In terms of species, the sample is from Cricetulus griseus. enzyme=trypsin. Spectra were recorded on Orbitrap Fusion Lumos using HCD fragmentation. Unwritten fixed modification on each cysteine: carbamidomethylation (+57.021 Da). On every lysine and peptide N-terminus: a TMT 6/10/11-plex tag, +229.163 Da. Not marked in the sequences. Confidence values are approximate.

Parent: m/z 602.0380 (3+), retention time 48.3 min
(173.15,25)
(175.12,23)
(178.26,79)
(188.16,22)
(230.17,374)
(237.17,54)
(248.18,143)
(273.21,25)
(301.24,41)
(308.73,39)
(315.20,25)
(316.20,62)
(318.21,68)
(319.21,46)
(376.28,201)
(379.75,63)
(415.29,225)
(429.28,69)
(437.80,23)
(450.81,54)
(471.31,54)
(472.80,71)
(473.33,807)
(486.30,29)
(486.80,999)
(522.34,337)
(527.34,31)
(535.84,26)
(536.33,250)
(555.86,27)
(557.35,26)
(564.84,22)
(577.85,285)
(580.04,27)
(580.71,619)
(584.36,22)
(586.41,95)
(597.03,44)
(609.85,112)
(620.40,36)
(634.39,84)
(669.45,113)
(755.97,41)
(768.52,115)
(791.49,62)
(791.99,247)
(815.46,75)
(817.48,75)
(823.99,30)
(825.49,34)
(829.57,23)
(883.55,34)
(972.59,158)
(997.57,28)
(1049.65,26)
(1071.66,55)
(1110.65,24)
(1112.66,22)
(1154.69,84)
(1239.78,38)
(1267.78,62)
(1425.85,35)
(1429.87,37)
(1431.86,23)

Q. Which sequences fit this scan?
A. GKGGVDVM[Oxidation]LPK (near certain, 99%)

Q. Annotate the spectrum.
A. 486.80 = b6²⁺, 473.33 = y2, 580.71 = precursor-CH4SO³⁺, 230.17 = whole tag, 536.33 = b7²⁺, 415.29 = int KG, 376.28 = y1, 972.59 = b6, 768.52 = y5-CH4SO, 669.45 = y4-CH4SO, 609.85 = b8²⁺, 586.41 = y3, 1154.69 = b8-CH4SO, 429.28 = b5²⁺, 379.75 = b4²⁺, 1267.78 = b9-CH4SO, 1071.66 = b7, 237.17 = y2²⁺, 883.55 = y6-CH4SO

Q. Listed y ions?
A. y1, y2 and y3.